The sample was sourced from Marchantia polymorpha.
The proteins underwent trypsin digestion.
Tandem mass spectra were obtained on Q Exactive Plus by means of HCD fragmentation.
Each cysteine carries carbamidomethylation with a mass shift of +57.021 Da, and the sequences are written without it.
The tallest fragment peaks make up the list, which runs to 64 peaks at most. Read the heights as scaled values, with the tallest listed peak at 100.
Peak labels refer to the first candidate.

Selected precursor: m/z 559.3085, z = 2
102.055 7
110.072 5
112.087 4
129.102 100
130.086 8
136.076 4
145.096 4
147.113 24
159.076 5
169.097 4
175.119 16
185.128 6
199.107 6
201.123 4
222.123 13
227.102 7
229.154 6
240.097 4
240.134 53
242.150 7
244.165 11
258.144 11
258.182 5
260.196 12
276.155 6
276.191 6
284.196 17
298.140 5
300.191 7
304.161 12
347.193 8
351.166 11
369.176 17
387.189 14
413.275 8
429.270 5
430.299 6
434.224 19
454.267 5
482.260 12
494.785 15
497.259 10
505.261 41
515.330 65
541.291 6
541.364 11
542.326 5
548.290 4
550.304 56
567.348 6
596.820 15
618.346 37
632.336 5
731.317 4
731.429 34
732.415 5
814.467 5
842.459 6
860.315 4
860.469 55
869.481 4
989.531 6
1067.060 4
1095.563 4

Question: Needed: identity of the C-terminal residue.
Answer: Lysine, written K.

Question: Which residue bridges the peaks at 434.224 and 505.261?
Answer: The peaks are 71.037 apart, matching alanine (A) with residue mass 71.037.

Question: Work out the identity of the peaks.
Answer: y1 (147.113), y2 (276.155), y3 (347.193), y4 (434.224), y5 (505.261), y6 (618.346), y7 (731.429), y8 (860.469), y9^2 (494.785), b2 (258.144), b3 (387.189), b8 (842.459), y1-H2O (129.102), y1-NH3 (130.086), b2-H2O (240.134), b3-H2O (369.176), b4-H2O (482.260), a1 (102.055), a8 (814.467), prec-H2O^2 (550.304), int(AS) (159.076), int(LA) (185.128)

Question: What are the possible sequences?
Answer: {"EKELLASAEK": "high, 99%"}

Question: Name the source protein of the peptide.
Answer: Uncharacterized protein (AXG93_903s1110, A0A176VZB9), residues 798 to 807.

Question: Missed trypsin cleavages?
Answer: 1 found, after K2.

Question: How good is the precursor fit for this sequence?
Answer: The calculated m/z equals 559.3086; accordingly, the error equals -0.2 ppm.

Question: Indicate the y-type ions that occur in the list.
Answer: y1, y2, y3, y4, y5, y6, y7, y8 and y9.